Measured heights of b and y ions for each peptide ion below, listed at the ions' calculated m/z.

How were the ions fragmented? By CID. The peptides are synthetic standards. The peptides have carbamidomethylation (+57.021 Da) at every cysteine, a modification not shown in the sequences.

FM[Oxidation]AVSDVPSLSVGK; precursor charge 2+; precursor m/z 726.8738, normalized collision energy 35
<pre>
204.1343 / 0.01 = y2
295.1111 / 0.19 = b2
303.2027 / 0.03 = y3
366.1482 / 0.26 = b3
390.2347 / 0.11 = y4
393.7396 / 0.01 = y8++
451.2531 / 0.01 = y9++
465.2166 / 0.29 = b4
494.7691 / 0.01 = y10++
503.3188 / 0.02 = y5
544.3033 / 0.01 = y11++
552.2487 / 0.05 = b5
590.3508 / 0.02 = y6
653.3396 / 0.02 = y13++
667.2756 / 0.13 = b6
687.4036 / 0.83 = y7
766.3440 / 0.28 = b7
786.4720 / 0.17 = y8
863.3968 / 0.01 = b8
901.4989 / 0.20 = y9
950.4288 / 0.01 = b9
988.5309 / 1.00 = y10
1063.5128 / 0.08 = b10
1087.5994 / 0.24 = y11
1150.5449 / 0.02 = b11
1158.6365 / 0.55 = y12
1249.6133 / 0.05 = b12
1305.6719 / 0.01 = y13
1306.6348 / 0.01 = b13
</pre>

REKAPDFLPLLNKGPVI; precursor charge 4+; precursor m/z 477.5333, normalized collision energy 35
<pre>
194.7835 / 0.01 = b5+++
207.6266 / 0.01 = b3++
231.1703 / 0.01 = y2
233.1258 / 0.01 = b6+++
243.1452 / 0.01 = b4++
257.1734 / 0.01 = y5++
286.1510 / 0.01 = b2
314.1949 / 0.06 = y6++
328.2231 / 0.02 = y3
349.1850 / 0.02 = b6++
352.1942 / 0.23 = b9+++
370.7369 / 0.18 = y7++
385.2445 / 0.11 = y4
389.8889 / 0.06 = b10+++
414.2459 / 0.02 = b3
422.7192 / 0.02 = b7++
427.5836 / 0.29 = b11+++
465.5979 / 0.08 = b12+++
485.2831 / 0.01 = b4
508.2962 / 0.20 = b13+++
513.3395 / 0.04 = y5
527.3033 / 0.01 = b14+++
527.7877 / 0.28 = b9++
541.3274 / 0.01 = y15+++
559.6543 / 0.16 = b15+++
582.3358 / 0.01 = b5
584.3297 / 1.00 = b10++
584.3416 / 1.00 = y16+++
605.8815 / 0.01 = y11++
627.3824 / 0.49 = y6
640.8717 / 0.39 = b11++
697.8932 / 0.22 = b12++
740.4665 / 0.11 = y7
747.4399 / 0.01 = y14++
761.9407 / 0.01 = b13++
790.4514 / 0.01 = b14++
811.4874 / 0.01 = y15++
853.5505 / 0.01 = y8
950.6033 / 0.01 = y9
957.5153 / 0.01 = b8
</pre>

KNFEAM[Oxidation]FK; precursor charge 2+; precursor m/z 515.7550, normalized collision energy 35
<pre>
147.1128 / 0.01 = y1
243.1452 / 0.03 = b2
294.1812 / 0.05 = y2
369.1680 / 0.01 = b6++
390.2136 / 0.02 = b3
394.6860 / 0.01 = y6++
441.2166 / 0.03 = y3
451.7075 / 0.01 = y7++
512.2537 / 0.01 = y4
519.2562 / 0.01 = b4
590.2933 / 0.02 = b5
641.2963 / 0.12 = y5
737.3287 / 0.04 = b6
788.3647 / 0.35 = y6
884.3971 / 0.07 = b7
902.4077 / 1.00 = y7
</pre>

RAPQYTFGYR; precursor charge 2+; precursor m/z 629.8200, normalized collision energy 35
<pre>
175.1190 / 0.01 = y1
228.1455 / 0.08 = b2
322.1635 / 0.02 = y5++
325.1983 / 0.02 = b3
338.1823 / 0.02 = y2
359.1876 / 0.02 = b6++
395.2037 / 0.07 = y3
453.2568 / 0.16 = b4
461.2325 / 0.05 = b8++
467.7245 / 0.01 = y7++
516.2509 / 0.16 = y8++
542.2722 / 0.14 = y4
551.7695 / 0.08 = y9++
616.3202 / 0.18 = b5
643.3198 / 0.10 = y5
717.3679 / 0.22 = b6
806.3832 / 0.24 = y6
864.4363 / 0.31 = b7
921.4577 / 0.43 = b8
934.4418 / 0.07 = y7
1031.4945 / 1.00 = y8
1084.5210 / 0.43 = b9
1102.5316 / 0.59 = y9
</pre>

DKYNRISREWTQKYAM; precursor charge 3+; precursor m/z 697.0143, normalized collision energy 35
<pre>
221.0954 / 0.02 = y2
244.1292 / 0.01 = b2
261.1214 / 0.01 = b4++
339.1719 / 0.01 = b5++
371.1836 / 0.01 = y6++
384.1588 / 0.03 = y3
395.7140 / 0.01 = b6++
407.1925 / 0.01 = b3
439.2299 / 0.01 = b7++
464.2233 / 0.01 = y7++
512.2537 / 0.03 = y4
517.2805 / 0.05 = b8++
521.2354 / 0.01 = b4
581.8018 / 0.07 = b9++
606.7952 / 0.03 = y9++
640.3123 / 0.03 = y5
650.3112 / 0.01 = y10++
674.8415 / 0.09 = b10++
677.3365 / 0.03 = b5
706.8532 / 0.01 = y11++
725.3653 / 0.04 = b11++
741.3600 / 0.02 = y6
784.9037 / 0.02 = y12++
789.3946 / 0.32 = b12++
790.4206 / 0.07 = b6
841.9252 / 0.01 = y13++
853.4421 / 1.00 = b13++
877.4526 / 0.04 = b7
923.4568 / 0.04 = y14++
927.4393 / 0.11 = y7
934.9738 / 0.26 = b14++
970.4923 / 0.13 = b15++
987.5043 / 0.01 = y15++
1033.5537 / 0.01 = b8
1056.4819 / 0.01 = y8
1162.5963 / 0.01 = b9
1212.5830 / 0.01 = y9
1299.6150 / 0.01 = y10
1412.6991 / 0.01 = y11
1577.7819 / 0.01 = b12
</pre>

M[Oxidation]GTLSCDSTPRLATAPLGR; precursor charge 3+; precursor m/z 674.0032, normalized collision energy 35
<pre>
205.0641 / 0.04 = b2
221.6423 / 0.01 = y4++
232.1404 / 0.01 = y2
257.1608 / 0.01 = y5++
306.1118 / 0.07 = b3
343.2032 / 0.02 = y7++
345.2245 / 0.01 = y3
419.1959 / 0.04 = b4
442.2773 / 0.07 = y4
506.2279 / 0.04 = b5
513.3143 / 0.05 = y5
526.3222 / 0.33 = y10++
611.7632 / 0.07 = b11++
614.3621 / 0.14 = y6
620.3621 / 0.39 = y12++
666.2585 / 0.08 = b6
668.3052 / 0.01 = b12++
685.3992 / 0.04 = y7
703.8238 / 0.04 = b13++
754.3476 / 0.01 = b14++
757.8908 / 0.36 = y14++
781.2855 / 0.12 = b7
789.8661 / 0.03 = b15++
798.4832 / 0.04 = y8
801.4069 / 1.00 = y15++
838.3925 / 0.02 = b16++
857.9489 / 0.75 = y16++
868.3175 / 0.02 = b8
908.4727 / 0.18 = y17++
923.4453 / 0.07 = b18++
936.9835 / 0.17 = y18++
954.5844 / 0.01 = y9
969.3652 / 0.03 = b9
1051.6371 / 0.01 = y10
1066.4180 / 0.01 = b10
1152.6848 / 0.01 = y11
1239.7168 / 0.01 = y12
</pre>

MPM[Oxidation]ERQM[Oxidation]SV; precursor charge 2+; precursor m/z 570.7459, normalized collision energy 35
<pre>
205.1183 / 0.03 = y2
229.1005 / 0.02 = b2
331.1435 / 0.01 = b5++
352.1537 / 0.03 = y3
376.1359 / 0.02 = b3
383.1816 / 0.01 = y6++
395.1727 / 0.02 = b6++
456.6993 / 0.12 = y7++
468.6904 / 0.24 = b7++
480.2122 / 0.11 = y4
505.1785 / 1.00 = b4
505.2257 / 1.00 = y8++
512.2065 / 0.21 = b8++
636.3134 / 0.07 = y5
661.2796 / 0.05 = b5
765.3560 / 0.09 = y6
789.3382 / 0.06 = b6
912.3914 / 0.11 = y7
936.3736 / 0.06 = b7
1009.4442 / 0.08 = y8
1023.4056 / 0.01 = b8
</pre>

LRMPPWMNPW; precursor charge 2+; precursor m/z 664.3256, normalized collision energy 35
<pre>
205.0972 / 0.07 = y1
270.1924 / 0.10 = b2
298.1729 / 0.01 = b5++
302.1499 / 0.76 = y2
391.2125 / 0.02 = b6++
401.2329 / 0.13 = b3
416.1928 / 0.22 = y3
456.7328 / 0.04 = b7++
498.2857 / 0.03 = b4
513.7542 / 0.07 = b8++
547.2333 / 0.11 = y4
562.2806 / 0.28 = b9++
607.7835 / 0.05 = y9++
733.3126 / 0.01 = y5
781.4178 / 0.14 = b6
830.3654 / 0.02 = y6
912.4583 / 0.40 = b7
927.4182 / 0.17 = y7
1026.5012 / 1.00 = b8
1058.4586 / 0.20 = y8
1123.5540 / 0.06 = b9
</pre>

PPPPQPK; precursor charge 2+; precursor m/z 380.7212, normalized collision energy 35
<pre>
147.1128 / 0.17 = y1
195.1128 / 0.01 = b2
235.1421 / 0.04 = y4++
244.1656 / 0.10 = y2
292.1656 / 0.01 = b3
332.1949 / 0.01 = y6++
372.2242 / 1.00 = y3
389.2183 / 0.01 = b4
469.2769 / 0.03 = y4
517.2769 / 0.13 = b5
566.3297 / 0.01 = y5
614.3297 / 0.20 = b6
663.3824 / 0.01 = y6
</pre>

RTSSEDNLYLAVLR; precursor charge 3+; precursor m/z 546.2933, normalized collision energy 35
<pre>
173.0977 / 0.01 = b3++
175.1190 / 0.04 = y1
229.6579 / 0.01 = y4++
258.1561 / 0.01 = b2
281.1350 / 0.01 = b5++
286.2000 / 0.13 = y5++
288.2030 / 0.17 = y2
338.6485 / 0.01 = b6++
345.1881 / 0.01 = b3
367.7316 / 0.34 = y6++
387.2714 / 0.44 = y3
395.6699 / 0.06 = b7++
424.2737 / 0.05 = y7++
432.2201 / 0.01 = b4
452.2120 / 0.98 = b8++
458.3085 / 0.89 = y4
481.2951 / 0.03 = y8++
533.7437 / 0.94 = b9++
561.2627 / 0.03 = b5
571.3926 / 1.00 = y5
590.2856 / 0.96 = b10++
603.3299 / 0.02 = y10++
625.8042 / 0.37 = b11++
675.3384 / 0.30 = b12++
676.2897 / 0.10 = b6
690.3619 / 0.01 = y12++
731.8804 / 0.20 = b13++
734.4559 / 0.86 = y6
740.8857 / 0.01 = y13++
790.3326 / 0.20 = b7
847.5400 / 0.03 = y7
903.4166 / 0.34 = b8
961.5829 / 0.01 = y8
1066.4800 / 0.09 = b9
1076.6099 / 0.01 = y9
1179.5641 / 0.01 = b10
1250.6012 / 0.01 = b11
1292.6844 / 0.01 = y11
1349.6696 / 0.01 = b12
</pre>

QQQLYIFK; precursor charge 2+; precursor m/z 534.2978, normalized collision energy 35
<pre>
257.1244 / 0.04 = b2
294.1812 / 0.34 = y2
342.2100 / 0.01 = y5++
385.1830 / 0.01 = b3
406.2393 / 0.08 = y6++
407.2653 / 0.66 = y3
470.2686 / 0.01 = y7++
498.2671 / 0.02 = b4
570.3286 / 1.00 = y4
661.3304 / 0.01 = b5
683.4127 / 0.29 = y5
774.4145 / 0.03 = b6
811.4713 / 0.26 = y6
921.4828 / 0.02 = b7
939.5298 / 0.01 = y7
</pre>

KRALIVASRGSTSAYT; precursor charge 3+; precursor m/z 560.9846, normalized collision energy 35
<pre>
235.1659 / 0.01 = b4++
283.1288 / 0.08 = y2
285.2033 / 0.01 = b2
291.7079 / 0.01 = b5++
341.2421 / 0.01 = b6++
354.1660 / 0.01 = y3
356.2405 / 0.01 = b3
376.7607 / 0.01 = b7++
420.2767 / 0.01 = b8++
421.7038 / 0.01 = y8++
441.1980 / 0.01 = y4
465.2198 / 0.01 = y9++
469.3245 / 0.01 = b4
498.3273 / 0.04 = b9++
500.7383 / 0.03 = y10++
526.8380 / 0.01 = b10++
542.2457 / 0.02 = y5
570.3540 / 0.02 = b11++
582.4086 / 0.01 = b5
606.8146 / 0.01 = y12++
620.8779 / 0.05 = b12++
629.2777 / 0.01 = y6
663.3566 / 0.01 = y13++
664.3939 / 0.04 = b13++
681.4770 / 0.01 = b6
698.8752 / 0.01 = y14++
699.9124 / 1.00 = b14++
752.5141 / 0.01 = b7
776.9257 / 0.01 = y15++
781.4441 / 0.67 = b15++
839.5461 / 0.01 = b8
842.4003 / 0.01 = y8
929.4323 / 0.01 = y9
1000.4694 / 0.01 = y10
1052.6687 / 0.01 = b10
1099.5378 / 0.01 = y11
1139.7008 / 0.01 = b11
1325.7059 / 0.01 = y13
</pre>

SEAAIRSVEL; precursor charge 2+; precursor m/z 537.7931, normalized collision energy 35
<pre>
217.0819 / 0.20 = b2
261.1445 / 0.17 = y2
288.1190 / 0.17 = b3
358.1903 / 0.01 = b7++
359.1561 / 0.16 = b4
360.2129 / 0.05 = y3
394.2372 / 0.05 = y7++
407.7245 / 0.06 = b8++
429.7558 / 0.05 = y8++
447.2449 / 0.06 = y4
472.2402 / 1.00 = b5
472.2458 / 1.00 = b9++
494.2771 / 0.01 = y9++
603.3461 / 0.35 = y5
628.3413 / 0.16 = b6
715.3734 / 0.06 = b7
716.4301 / 0.28 = y6
787.4672 / 0.17 = y7
814.4418 / 0.73 = b8
858.5043 / 0.38 = y8
943.4843 / 0.25 = b9
987.5469 / 0.01 = y9
</pre>

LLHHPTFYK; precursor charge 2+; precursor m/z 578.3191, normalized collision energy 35
<pre>
227.1754 / 0.01 = b2
251.1503 / 0.01 = b4++
310.1761 / 0.03 = y2
328.1761 / 0.01 = y5++
350.2005 / 0.01 = b6++
364.2343 / 0.20 = b3
396.7056 / 0.08 = y6++
423.7347 / 0.01 = b7++
457.2445 / 0.06 = y3
465.2350 / 1.00 = y7++
501.2932 / 0.15 = b4
505.2664 / 0.05 = b8++
521.7771 / 0.11 = y8++
558.2922 / 0.08 = y4
598.3460 / 0.02 = b5
655.3450 / 0.45 = y5
699.3937 / 0.02 = b6
792.4039 / 0.33 = y6
846.4621 / 0.05 = b7
929.4628 / 0.11 = y7
1009.5254 / 0.11 = b8
1042.5469 / 0.03 = y8
</pre>